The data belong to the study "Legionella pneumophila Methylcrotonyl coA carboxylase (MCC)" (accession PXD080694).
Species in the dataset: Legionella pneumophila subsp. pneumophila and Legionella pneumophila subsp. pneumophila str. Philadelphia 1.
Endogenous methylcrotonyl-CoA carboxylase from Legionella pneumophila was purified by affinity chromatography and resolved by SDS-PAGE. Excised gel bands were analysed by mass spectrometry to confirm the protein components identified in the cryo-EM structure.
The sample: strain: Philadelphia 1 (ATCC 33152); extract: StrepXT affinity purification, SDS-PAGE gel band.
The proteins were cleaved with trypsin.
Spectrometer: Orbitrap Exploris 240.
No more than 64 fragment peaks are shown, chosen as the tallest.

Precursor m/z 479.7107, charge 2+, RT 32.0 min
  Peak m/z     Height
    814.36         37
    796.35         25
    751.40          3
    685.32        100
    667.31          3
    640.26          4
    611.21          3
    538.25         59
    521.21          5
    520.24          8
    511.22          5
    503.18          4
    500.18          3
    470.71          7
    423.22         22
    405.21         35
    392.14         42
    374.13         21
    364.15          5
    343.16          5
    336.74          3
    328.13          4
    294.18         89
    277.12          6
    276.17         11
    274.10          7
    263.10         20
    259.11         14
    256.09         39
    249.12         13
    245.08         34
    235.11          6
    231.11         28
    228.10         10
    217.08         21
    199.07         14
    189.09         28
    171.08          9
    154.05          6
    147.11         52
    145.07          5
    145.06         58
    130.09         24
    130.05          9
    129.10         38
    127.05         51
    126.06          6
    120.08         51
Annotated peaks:
m/z 685.32: y5
m/z 294.18: y2
m/z 538.25: y4
m/z 145.06: b2
m/z 147.11: y1
m/z 120.08: immonium F
m/z 127.05: b2-H2O
m/z 392.14: EFD internal
m/z 256.09: b3-H2O
m/z 129.10: y1-H2O
m/z 814.36: y6
m/z 405.21: y3-H2O
m/z 245.08: DE internal
m/z 189.09: SE-CO internal
m/z 796.35: y6-H2O
m/z 130.09: y1-NH3
m/z 423.22: y3
m/z 374.13: EFD-H2O internal
m/z 217.08: SE internal
m/z 263.10: FD internal
m/z 199.07: SE-H2O internal
m/z 259.11: EF-H2O internal
m/z 249.12: EF-CO internal
m/z 276.17: y2-H2O
m/z 520.24: y4-H2O
m/z 274.10: b3
m/z 470.71: prec-H2O^2
m/z 277.12: EF internal
m/z 235.11: FD-CO internal
m/z 364.15: SEF internal
m/z 343.16: y5^2
m/z 667.31: y5-H2O
Proposed peptide: GSEFDEFK
How sure: firm, 99%
Other contenders: n/a
Modified residues: none
Monoisotopic mass: 957.4080 Da
Matched intensity: 90%
Bond coverage: 6 of 7
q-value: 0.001
Specificity: one end was not made by the enzyme
Order not fixed by the main ion series: G1-S2